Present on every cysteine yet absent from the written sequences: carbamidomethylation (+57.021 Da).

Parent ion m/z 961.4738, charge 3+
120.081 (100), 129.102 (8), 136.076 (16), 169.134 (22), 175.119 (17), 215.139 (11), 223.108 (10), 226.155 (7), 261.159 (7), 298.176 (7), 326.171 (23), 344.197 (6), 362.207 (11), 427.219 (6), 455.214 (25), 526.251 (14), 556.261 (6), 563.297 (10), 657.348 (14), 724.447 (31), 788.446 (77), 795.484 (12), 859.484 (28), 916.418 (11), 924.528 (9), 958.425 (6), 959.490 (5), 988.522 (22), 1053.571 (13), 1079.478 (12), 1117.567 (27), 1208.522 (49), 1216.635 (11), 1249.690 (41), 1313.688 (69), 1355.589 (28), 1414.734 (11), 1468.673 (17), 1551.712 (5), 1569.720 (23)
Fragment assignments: {"175.12": "y1 +R", "563.30": "y5", "788.45": "y7 +PK", "859.48": "y8 +A", "988.52": "y9 +E", "1117.57": "y10 +E", "1216.64": "y11 +V", "1313.69": "y12 +P", "657.35": "y12²⁺", "1414.73": "y13 +T", "916.42": "b8", "1079.48": "b9 +Y", "1208.52": "b10 +E", "1355.59": "b11 +F", "1468.67": "b12 +L", "1569.72": "b13 +T", "724.45": "y7-CH4SO", "795.48": "y8-CH4SO", "924.53": "y9-CH4SO", "1053.57": "y10-CH4SO", "1249.69": "y12-CH4SO", "1551.71": "b13-H2O", "223.11": "a2", "215.14": "internal LT", "226.16": "internal PK", "261.16": "internal FL", "298.18": "internal TPV", "326.17": "internal PVE", "344.20": "internal FLT-H2O", "362.21": "internal FLT", "427.22": "internal TPVE", "455.21": "internal PVEE", "526.25": "internal PVEEA", "120.08": "immonium F", "136.08": "immonium Y"}
Peptide: SYGPRPEEYEFLTPVEEAPKGM[Oxidation]LAR [99%]
Modified residues: oxidation on M22 | Elemental formula: C129H196N32O41S | Calculated mass: 2881.3956 Da | Precursor mass error: +1.4 ppm | Matched intensity: 94% | Protein match: Rho GDP-dissociation inhibitor 2 (ARHGDIB, P52566) | Residues: 145-169 | Protein's organism: Homo sapiens | Order not fixed by the main ion series: S1-E8, P19-K20, G21-A24

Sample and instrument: Taxonomy: Homo sapiens. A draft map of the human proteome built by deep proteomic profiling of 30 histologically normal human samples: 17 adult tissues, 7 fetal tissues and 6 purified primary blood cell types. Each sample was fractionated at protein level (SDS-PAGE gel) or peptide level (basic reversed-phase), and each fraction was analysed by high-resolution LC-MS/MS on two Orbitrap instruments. Experimental condition: clinical group: histologically normal; time: adult; material: B cells; extract: basic reversed-phase peptide fractionation; method: basic reversed-phase fractionation, LTQ Orbitrap Velos; fraction: 26. Spectra were acquired by HCD fragmentation.